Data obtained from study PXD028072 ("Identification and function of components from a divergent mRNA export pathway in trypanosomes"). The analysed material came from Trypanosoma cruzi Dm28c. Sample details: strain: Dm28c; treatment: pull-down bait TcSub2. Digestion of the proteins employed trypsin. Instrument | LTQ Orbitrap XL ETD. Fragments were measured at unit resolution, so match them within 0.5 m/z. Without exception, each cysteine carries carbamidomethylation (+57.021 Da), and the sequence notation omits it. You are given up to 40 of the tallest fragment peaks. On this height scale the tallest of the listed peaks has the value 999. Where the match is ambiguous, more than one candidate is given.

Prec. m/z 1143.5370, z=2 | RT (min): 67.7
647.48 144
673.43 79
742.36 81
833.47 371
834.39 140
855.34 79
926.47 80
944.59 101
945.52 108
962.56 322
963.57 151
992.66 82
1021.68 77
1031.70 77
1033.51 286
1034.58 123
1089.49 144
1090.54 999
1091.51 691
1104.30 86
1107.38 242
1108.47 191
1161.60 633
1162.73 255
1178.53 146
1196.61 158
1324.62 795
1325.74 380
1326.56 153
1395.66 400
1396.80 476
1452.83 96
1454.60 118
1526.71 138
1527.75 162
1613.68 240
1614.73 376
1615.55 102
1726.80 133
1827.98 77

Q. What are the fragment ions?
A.
m/z 647.48: y6
m/z 833.47: y7
m/z 962.56: y8
m/z 1033.51: y9
m/z 1090.54: y10
m/z 1161.60: y11
m/z 1324.62: y12
m/z 1395.66: y13
m/z 1526.71: y14
m/z 1613.68: y15
m/z 1827.98: y17
m/z 673.43: b8
m/z 1196.61: b13
m/z 945.52: y8-17
m/z 742.36: b9-18
m/z 1178.53: b13-18
m/z 1726.80: y16 or b18
m/z 834.39: y7 M+1
m/z 963.57: y8 M+1
m/z 1034.58: y9 M+1
m/z 1091.51: y10 M+1
m/z 1162.73: y11 M+1
m/z 1325.74: y12 M+1
m/z 1527.75: y14 M+1

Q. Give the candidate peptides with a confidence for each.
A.
  DGAGSATLSMAYAGAEWSNSVLK (prob. 0.99)